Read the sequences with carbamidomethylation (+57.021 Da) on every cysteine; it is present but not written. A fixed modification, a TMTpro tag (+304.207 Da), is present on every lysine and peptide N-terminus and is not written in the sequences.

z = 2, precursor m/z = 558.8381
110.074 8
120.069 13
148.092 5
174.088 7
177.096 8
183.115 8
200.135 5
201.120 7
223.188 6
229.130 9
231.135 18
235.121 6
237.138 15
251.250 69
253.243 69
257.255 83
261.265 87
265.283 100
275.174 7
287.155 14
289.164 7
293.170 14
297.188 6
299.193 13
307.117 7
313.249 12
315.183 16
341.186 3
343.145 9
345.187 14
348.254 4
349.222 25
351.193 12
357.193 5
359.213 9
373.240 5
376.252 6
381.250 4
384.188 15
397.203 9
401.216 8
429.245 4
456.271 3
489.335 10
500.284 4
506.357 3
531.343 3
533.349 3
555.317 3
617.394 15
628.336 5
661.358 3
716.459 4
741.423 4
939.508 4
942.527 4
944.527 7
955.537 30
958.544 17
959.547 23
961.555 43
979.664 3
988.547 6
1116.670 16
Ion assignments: 401.216 is y3 +PER, 500.284 is y4 +V, 628.336 is y5 +Q, 741.423 is y6 +L, 376.252 is b1 +A, 489.335 is b2 +L, 617.394 is b3 +Q, 716.459 is b4 +V, 384.188 is y3-NH3, 348.254 is a1, 1116.670 is p
Peptide candidates:
1. ALQVPER (0.90)
Chemical formula: C43[13C]7H86N12[15N]2O14
Matched intensity: 9%
Cleavages seen: 4 of 6
Observed mass: 1115.662 Da

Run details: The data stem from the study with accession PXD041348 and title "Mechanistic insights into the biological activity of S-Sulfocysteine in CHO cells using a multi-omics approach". Biological source: Cricetulus griseus. Experimental condition: run type: fraction series; strain: CHO-K1 GS; material: cells; extract: tryptic peptides, high pH reversed-phase fraction; fraction: fraction 2. Proteins were digested with trypsin. Data acquired on timsTOF Pro.